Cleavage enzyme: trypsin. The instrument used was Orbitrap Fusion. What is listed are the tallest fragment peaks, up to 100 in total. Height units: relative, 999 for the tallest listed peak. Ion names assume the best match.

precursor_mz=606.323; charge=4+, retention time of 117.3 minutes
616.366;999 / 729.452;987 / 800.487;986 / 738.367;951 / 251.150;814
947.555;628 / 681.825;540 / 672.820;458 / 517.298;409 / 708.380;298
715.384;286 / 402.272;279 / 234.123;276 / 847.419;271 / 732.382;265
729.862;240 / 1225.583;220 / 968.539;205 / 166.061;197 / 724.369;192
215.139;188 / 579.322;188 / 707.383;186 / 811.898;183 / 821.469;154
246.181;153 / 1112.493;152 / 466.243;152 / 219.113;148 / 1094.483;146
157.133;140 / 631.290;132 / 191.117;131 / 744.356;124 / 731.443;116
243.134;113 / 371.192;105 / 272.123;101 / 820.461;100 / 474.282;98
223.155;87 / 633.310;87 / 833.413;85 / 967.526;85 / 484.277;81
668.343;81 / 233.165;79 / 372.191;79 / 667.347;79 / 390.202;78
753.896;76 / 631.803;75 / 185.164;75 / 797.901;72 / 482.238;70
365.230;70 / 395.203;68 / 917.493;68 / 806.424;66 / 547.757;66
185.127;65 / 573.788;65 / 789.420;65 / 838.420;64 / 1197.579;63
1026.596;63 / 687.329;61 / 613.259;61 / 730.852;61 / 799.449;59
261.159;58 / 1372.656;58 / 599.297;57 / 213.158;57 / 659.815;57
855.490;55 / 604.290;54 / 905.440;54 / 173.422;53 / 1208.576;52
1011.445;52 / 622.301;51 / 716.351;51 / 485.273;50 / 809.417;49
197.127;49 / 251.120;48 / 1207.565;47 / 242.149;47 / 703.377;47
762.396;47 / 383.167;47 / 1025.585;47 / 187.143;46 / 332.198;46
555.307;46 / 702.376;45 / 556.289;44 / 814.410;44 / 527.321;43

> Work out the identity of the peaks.
157.133 (int. AL-CO); 185.127 (int. AL); 185.164 (int. LV-CO); 187.143 (int. TL-CO); 191.117 (int. FA-CO); 197.127 (int. TL-H2O); 213.158 (int. LV); 215.139 (int. TL); 219.113 (int. FA); 223.155 (a2); 233.165 (int. LF-CO); 246.181 (y2); 251.150 (b2); 261.159 (int. LF); 272.123 (int. VDG); 332.198 (int. LFA); 365.230 (y7²⁺); 371.192 (int. VDGV); 383.167 (int. PGNN); 395.203 (b8²⁺); 402.272 (y4); 474.282 (y9²⁺); 482.238 (int. PGNNV); 517.298 (y5); 573.788 (b12²⁺); 616.366 (y6); 622.301 (b13-H2O²⁺); 633.310 (b6); 672.820 (b14-H2O²⁺); 681.825 (b14²⁺); 729.452 (y7); 732.382 (b7); 738.367 (b15²⁺); 800.487 (y8); 811.898 (b16²⁺); 838.420 (b17-H2O²⁺); 847.419 (b17²⁺); 917.493 (b9); 947.555 (y9)

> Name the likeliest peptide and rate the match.
IHPGNNVGKGGDDTLFALVDGVVK
Match confidence: firm
Probably co-isolated: ELFLQIAYGR/2 at m/z 605.33, with 243.134 (b2); 390.202 (b3); 466.243 (y4); 579.322 (y5); 707.383 (y6)